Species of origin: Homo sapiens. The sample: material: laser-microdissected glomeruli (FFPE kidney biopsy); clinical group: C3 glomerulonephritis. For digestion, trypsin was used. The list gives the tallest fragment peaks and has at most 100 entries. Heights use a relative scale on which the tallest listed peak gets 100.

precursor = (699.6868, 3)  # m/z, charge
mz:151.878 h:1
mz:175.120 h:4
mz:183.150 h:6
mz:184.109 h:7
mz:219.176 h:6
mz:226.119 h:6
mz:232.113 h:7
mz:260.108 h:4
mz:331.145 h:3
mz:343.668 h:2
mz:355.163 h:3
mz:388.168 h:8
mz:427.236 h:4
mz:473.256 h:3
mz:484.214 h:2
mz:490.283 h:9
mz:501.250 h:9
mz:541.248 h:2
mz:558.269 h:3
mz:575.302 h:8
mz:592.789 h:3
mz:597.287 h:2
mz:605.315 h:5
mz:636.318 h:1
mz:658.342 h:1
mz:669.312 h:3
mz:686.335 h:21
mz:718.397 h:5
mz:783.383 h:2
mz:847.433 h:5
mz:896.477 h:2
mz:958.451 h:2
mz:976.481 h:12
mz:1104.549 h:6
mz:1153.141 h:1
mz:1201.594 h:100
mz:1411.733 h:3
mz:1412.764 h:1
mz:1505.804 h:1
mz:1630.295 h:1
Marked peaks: {"y1 +R": 175.120, "y4 +AMI": 490.283, "y5 +D": 605.315, "y6 +L": 718.397, "y7 +E": 847.433, "y8 +E": 976.481, "y9 +Q": 1104.549, "y10 +P": 1201.594, "y12 +PL": 1411.733, "b2 +[Carbamidomethyl]-AM": 260.108, "b3 +A": 331.145, "b4 +G": 388.168, "b5 +L": 501.250, "b6 +G": 558.269, "b7 +Q": 686.335, "b8 +P": 783.383, "b9 +L": 896.477, "y4-NH3": 473.256, "y10-NH3^2": 592.789, "b7-NH3": 669.312, "a2": 232.113, "a7": 658.342, "QP internal": 226.119, "PQE internal": 355.163, "PQEEL internal": 597.287}
Leading candidate: [Carbamidomethyl]-AMAGLGQPLPQEELDAMIR
How sure: leaning
Observed mass: 2096.039 Da